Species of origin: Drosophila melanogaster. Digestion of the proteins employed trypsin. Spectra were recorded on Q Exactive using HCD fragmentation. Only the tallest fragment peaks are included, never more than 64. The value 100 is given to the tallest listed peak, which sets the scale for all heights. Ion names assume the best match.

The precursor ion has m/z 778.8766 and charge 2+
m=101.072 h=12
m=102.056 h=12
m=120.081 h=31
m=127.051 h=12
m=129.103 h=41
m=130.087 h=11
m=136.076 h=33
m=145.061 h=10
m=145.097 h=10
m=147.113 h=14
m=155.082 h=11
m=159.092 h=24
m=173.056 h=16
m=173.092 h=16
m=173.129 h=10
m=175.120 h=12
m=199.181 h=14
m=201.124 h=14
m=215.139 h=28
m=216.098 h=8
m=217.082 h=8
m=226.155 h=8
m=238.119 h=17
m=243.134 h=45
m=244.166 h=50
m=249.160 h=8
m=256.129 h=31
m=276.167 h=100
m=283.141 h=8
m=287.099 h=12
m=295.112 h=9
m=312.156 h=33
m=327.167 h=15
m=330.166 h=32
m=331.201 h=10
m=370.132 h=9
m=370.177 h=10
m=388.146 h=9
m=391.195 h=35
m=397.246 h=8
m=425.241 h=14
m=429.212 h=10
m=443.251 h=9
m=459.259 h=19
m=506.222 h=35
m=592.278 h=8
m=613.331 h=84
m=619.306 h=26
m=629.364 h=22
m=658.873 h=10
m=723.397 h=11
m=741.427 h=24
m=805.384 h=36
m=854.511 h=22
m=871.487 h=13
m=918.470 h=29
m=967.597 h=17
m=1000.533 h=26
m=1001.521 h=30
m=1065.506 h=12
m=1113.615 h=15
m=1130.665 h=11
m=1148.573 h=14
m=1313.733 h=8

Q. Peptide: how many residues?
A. Its length is 13 residues.

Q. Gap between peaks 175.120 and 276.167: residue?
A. A gap of 101.047 fits threonine (T), residue mass 101.048.

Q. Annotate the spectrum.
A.
175.12 y1 +R
276.17 y2 +T
391.20 y3 +D
506.22 y4 +N[Deamidated]
619.31 y5 +L
805.38 y6 +W
918.47 y7 +L
1065.51 y8 +M[Oxidation]
173.09 b2 +AT
1148.57 y9-CH4SO
155.08 b2-H2O
256.13 b3-H2O
327.17 b4-H2O
145.10 a2
120.08 F immonium
159.09 W immonium

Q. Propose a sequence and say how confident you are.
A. ATTAFM[Oxidation]LWLN[Deamidated]DTR - 0.99